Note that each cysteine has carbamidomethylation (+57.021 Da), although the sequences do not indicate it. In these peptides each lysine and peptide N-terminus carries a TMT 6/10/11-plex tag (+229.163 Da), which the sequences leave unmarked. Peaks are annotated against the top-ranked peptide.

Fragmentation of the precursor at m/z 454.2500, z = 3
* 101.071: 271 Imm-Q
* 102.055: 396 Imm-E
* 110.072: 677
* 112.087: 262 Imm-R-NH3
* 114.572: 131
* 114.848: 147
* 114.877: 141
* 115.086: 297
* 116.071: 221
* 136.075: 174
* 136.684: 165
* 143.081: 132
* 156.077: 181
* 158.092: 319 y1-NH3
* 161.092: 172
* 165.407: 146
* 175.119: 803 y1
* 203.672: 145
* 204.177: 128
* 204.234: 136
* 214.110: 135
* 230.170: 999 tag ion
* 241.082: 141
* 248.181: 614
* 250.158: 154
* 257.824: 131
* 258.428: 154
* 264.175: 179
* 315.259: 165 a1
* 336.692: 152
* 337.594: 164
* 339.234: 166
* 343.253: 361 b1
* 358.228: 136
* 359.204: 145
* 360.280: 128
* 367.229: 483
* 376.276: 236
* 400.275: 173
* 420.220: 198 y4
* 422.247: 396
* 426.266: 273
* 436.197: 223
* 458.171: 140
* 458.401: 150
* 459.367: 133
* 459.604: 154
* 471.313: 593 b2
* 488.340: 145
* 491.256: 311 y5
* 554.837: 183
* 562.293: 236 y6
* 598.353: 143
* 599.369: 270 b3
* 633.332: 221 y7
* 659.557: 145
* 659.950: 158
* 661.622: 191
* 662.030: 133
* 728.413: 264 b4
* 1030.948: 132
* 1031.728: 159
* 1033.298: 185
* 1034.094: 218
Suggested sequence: LQQEAAATGSR
Confidence: 0.99
Modifications: only the fixed ones | Formula: C53[13C]4H98N17[15N]O20 | Bonds covered: 8 of 10 | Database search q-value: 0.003 | Source protein: Adenylosuccinate synthetase isozyme 1 (Adss1, P28650) | Organism: Mus musculus | Measured neutral mass: 1359.728 Da

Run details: The biological source of the sample is Mus musculus. Primary mouse lung fibroblasts were adapted for two weeks to different temperatures and medium osmolarities to study proteome and phosphoproteome adaptation to changes in water potential. Ten samples (five conditions in duplicate) were TMT-labelled, pooled and fractionated. Sample details: material: primary lung fibroblasts; tmt channels: control, hypoosmotic, hyperosmotic, low temperature, high temperature (duplicates) mixed in one run. The proteins had been digested by trypsin. The instrument in this experiment was Q Exactive; ions were fragmented by HCD.